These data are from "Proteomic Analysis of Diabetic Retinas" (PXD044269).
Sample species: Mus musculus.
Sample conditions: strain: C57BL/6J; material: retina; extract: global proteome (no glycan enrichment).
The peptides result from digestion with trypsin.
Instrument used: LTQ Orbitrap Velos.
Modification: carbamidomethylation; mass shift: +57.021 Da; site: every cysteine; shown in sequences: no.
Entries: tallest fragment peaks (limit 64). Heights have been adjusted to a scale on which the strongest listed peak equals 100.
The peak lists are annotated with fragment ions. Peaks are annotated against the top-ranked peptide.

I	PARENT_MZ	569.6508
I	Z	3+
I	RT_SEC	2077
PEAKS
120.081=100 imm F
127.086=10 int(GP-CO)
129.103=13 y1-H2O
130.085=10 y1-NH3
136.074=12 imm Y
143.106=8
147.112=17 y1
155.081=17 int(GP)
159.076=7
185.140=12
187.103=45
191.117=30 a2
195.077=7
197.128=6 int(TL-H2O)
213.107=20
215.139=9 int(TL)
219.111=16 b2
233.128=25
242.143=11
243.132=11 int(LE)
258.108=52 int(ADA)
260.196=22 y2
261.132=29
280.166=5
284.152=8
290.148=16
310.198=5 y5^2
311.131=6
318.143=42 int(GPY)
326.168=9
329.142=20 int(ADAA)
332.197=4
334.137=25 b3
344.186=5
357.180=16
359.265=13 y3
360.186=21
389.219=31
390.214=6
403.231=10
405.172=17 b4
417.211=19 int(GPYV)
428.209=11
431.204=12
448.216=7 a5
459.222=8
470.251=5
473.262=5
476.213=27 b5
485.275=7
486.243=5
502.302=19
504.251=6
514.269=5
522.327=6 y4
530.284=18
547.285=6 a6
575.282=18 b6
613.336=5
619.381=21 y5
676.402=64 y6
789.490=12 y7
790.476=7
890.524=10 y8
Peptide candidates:
1. FADAAVLETLGPYVLK (firm)
PTMs: none; Formula: C81H127N17O23; Monoisotopic mass: 1705.9291 Da; Intensity explained: 60%; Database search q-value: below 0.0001; Organism: Mus musculus; Observed mass: 1705.931 Da; Order not shown by the fragments: F1-A2, L7-E8